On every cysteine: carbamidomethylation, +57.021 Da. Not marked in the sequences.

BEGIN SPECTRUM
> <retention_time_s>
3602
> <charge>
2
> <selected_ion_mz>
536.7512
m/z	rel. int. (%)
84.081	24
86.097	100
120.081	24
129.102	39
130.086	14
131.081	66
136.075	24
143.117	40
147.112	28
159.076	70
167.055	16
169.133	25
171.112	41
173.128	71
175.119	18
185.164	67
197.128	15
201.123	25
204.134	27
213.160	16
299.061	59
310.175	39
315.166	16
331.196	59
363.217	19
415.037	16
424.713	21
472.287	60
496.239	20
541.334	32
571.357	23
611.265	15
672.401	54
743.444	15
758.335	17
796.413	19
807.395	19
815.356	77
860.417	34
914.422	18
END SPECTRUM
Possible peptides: {"SAVGFDYQ[Deamidated]GK": "98%"}
Calculated mass: 1071.4873 Da; Matched intensity: 35%; Bond coverage: 7 of 9; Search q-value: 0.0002; Protein match: Src substrate cortactin (Cttn, Q60598); Organism: Mus musculus
Ion assignments:
mz,ion
147.112,y1
204.134,y2
496.239,y4
611.265,y5
758.335,y6
815.356,y7
914.422,y8
159.076,b2
315.166,b4
129.102,y1-H2O
130.086,y1-NH3
131.081,a2
84.081,K-NH3 immonium
120.081,F immonium
136.075,Y immonium

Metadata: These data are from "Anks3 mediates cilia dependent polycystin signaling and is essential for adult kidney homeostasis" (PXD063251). The sample was prepared from Mus musculus. Sample conditions: strain: Pkd1 flox/flox; Pax8rtTA; TetOCre; material: primary kidney cell culture; extract: anti-Anks3 immunoprecipitate, 75 kDa gel band. The proteins underwent trypsin digestion. Acquisition instrument: Q Exactive Plus.